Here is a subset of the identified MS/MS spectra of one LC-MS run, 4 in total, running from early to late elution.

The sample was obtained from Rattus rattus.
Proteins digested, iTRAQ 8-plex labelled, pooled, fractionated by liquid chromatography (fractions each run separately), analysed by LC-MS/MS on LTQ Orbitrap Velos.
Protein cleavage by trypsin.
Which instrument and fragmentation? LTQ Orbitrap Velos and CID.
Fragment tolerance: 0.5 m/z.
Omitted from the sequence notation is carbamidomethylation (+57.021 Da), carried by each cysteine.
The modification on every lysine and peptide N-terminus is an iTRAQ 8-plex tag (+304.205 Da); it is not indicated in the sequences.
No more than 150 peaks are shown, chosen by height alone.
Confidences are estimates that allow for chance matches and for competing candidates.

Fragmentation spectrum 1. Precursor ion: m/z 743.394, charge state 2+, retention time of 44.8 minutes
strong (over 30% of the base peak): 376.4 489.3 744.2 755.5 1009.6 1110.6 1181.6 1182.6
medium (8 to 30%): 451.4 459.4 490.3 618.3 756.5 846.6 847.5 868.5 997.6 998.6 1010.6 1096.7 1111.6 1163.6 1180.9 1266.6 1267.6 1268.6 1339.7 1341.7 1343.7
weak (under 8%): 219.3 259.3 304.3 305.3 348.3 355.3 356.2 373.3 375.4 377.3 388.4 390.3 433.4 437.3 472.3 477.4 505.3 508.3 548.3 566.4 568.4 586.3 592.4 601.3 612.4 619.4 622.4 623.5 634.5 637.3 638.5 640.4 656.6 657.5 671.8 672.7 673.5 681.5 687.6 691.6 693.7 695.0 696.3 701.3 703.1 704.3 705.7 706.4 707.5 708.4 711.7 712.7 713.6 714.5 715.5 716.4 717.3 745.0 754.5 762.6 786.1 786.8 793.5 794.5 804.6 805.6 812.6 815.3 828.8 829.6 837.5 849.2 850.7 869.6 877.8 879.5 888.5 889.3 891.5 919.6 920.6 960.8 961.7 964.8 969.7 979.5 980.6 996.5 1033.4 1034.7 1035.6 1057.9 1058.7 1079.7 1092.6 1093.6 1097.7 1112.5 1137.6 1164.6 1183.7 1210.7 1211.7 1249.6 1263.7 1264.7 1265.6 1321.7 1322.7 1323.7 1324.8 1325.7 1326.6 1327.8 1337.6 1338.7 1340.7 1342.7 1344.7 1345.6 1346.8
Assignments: 390.3 y3+; 489.3 y4+; 618.3 y5+; 846.6 y7+; 1009.6 y8+; 1110.6 y9+; 376.4 b1+; 477.4 b2+; 640.4 b3+; 755.5 b4+; 868.5 b5+; 997.6 b6+; 1096.7 b7+; 1210.7 b8+; 259.3 y2-NH3+; 373.3 y3-NH3+; 472.3 y4-NH3+; 601.3 y5-NH3+; 714.5 y6-NH3+; 1093.6 y9-NH3+; 459.4 b2-H2O+; 622.4 b3-H2O+; 612.4 a3+; 377.3 b1+ isotope; 490.3 y4+ isotope; 619.4 y5+ isotope; 623.5 b3-H2O+ isotope; 715.5 y6-NH3+ isotope; 756.5 b4+ isotope; 847.5 y7+ isotope; 869.6 b5+ isotope; 998.6 b6+ isotope; 1010.6 y8+ isotope; 1097.7 b7+ isotope; 1111.6 y9+ isotope; 1211.7 b8+ isotope
Proposed sequence: ATYDIEVNTR - 99%

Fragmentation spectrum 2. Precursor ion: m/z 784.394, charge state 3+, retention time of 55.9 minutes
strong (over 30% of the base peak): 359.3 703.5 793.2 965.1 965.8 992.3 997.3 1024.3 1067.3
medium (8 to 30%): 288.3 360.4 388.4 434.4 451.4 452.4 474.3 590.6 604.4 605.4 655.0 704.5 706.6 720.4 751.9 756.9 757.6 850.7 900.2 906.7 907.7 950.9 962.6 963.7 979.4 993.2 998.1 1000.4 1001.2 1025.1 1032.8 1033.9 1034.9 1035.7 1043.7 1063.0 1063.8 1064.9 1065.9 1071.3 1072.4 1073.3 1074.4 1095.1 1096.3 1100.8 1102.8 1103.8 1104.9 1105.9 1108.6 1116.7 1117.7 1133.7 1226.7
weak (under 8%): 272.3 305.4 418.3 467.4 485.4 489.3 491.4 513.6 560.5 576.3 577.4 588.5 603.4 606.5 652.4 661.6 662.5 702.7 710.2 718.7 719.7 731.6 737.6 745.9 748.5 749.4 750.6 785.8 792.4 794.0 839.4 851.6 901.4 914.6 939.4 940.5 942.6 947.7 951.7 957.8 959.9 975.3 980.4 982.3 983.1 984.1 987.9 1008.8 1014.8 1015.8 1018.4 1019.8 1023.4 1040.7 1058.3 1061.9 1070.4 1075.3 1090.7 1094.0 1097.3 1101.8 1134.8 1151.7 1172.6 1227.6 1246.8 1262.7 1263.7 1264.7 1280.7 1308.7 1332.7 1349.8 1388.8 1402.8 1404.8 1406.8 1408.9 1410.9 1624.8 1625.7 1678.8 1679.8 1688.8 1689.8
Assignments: 272.3 y2+; 359.3 y3+; 474.3 y4+; 906.7 y5+; 590.6 y7++; 1308.7 y8+; 655.0 y8++; 793.2 y10++; 850.7 y11++; 900.2 y12++; 950.9 y13++; 452.4 b1+; 652.4 b3+; 914.6 b5+; 1043.7 b6+; 1172.6 b7+; 1332.7 b8+; 997.3 b11++; 1040.7 b12++; 360.4 y3+ isotope
Proposed sequence: M[+15.9949]TVDFEECLKDSPR - 99%

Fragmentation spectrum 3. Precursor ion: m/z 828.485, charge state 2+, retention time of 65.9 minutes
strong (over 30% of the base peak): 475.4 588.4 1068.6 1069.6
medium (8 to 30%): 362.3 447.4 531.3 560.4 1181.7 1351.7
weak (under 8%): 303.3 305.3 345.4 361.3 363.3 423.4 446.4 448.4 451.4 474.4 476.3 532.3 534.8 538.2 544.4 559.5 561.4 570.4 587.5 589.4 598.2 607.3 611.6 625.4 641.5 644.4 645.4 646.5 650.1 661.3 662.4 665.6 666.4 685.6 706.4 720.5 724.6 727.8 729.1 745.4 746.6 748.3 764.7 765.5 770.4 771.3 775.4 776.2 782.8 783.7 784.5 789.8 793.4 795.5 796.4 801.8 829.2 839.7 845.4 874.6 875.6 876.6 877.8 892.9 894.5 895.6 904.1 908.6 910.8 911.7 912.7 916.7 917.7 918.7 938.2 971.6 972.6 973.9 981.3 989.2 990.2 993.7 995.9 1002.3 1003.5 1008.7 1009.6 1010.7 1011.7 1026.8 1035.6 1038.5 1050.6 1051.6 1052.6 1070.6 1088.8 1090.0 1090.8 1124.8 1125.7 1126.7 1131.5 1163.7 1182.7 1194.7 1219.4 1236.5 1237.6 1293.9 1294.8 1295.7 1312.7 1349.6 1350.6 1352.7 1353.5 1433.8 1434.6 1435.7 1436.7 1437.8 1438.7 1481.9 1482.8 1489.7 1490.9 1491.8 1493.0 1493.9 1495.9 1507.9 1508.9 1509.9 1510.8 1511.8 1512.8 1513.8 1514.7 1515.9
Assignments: 531.3 y5+; 745.4 y7+; 971.6 y9+; 1068.6 y10+; 1181.7 y11+; 1294.8 y12+; 362.3 b1+; 475.4 b2+; 588.4 b3+; 1125.7 b8+; 1050.6 y10-H2O+; 447.4 a2+; 560.4 a3+; 363.3 b1+ isotope; 476.3 b2+ isotope; 532.3 y5+ isotope; 589.4 b3+ isotope; 746.6 y7+ isotope; 972.6 y9+ isotope; 1069.6 y10+ isotope; 1126.7 b8+ isotope; 1182.7 y11+ isotope; 1295.7 y12+ isotope
Proposed sequence: GLIPPEVDSVAVR - 99%

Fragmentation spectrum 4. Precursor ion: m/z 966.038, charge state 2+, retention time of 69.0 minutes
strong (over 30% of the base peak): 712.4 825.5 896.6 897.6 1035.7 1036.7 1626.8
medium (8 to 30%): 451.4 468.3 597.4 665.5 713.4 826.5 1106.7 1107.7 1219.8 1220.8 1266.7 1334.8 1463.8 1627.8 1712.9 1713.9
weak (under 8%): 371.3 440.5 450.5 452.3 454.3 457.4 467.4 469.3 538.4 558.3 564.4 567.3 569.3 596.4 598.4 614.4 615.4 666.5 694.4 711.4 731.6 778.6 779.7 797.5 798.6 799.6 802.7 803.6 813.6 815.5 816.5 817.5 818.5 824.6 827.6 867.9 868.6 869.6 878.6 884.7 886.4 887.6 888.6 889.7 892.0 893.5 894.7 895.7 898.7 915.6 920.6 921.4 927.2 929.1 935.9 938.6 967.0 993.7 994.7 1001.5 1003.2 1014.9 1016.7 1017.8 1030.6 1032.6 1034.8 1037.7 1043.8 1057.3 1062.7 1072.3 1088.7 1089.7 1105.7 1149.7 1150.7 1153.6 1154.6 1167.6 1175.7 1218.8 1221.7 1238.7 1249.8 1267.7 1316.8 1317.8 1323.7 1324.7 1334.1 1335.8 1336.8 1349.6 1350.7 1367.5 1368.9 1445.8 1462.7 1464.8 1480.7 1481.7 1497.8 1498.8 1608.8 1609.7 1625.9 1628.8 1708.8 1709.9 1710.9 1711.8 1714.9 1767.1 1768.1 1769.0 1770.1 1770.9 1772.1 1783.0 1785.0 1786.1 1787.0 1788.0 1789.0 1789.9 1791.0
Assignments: 451.4 y1+; 564.4 y2+; 665.5 y3+; 778.6 y4+; 938.6 y5+; 1035.7 y6+; 1106.7 y7+; 1219.8 y8+; 1334.8 y9+; 1463.8 y10+; 468.3 b1+; 597.4 b2+; 712.4 b3+; 825.5 b4+; 896.6 b5+; 1153.6 b7+; 1266.7 b8+; 1480.7 b10+; 1316.8 y9-H2O+; 878.6 b5-H2O+; 1349.6 b9-H2O+; 1462.7 b10-H2O+; 440.5 a1+; 797.5 a4+; 1238.7 a8+; 452.3 y1+ isotope; 469.3 b1+ isotope; 598.4 b2+ isotope; 666.5 y3+ isotope; 713.4 b3+ isotope; 779.7 y4+ isotope; 826.5 b4+ isotope; 897.6 b5+ isotope; 1036.7 y6+ isotope; 1107.7 y7+ isotope; 1154.6 b7+ isotope; 1220.8 y8+ isotope; 1267.7 b8+ isotope; 1335.8 y9+ isotope; 1350.7 b9-H2O+ isotope; 1464.8 y10+ isotope; 1481.7 b10+ isotope
Proposed sequence: YEDLAPCITLK - 99%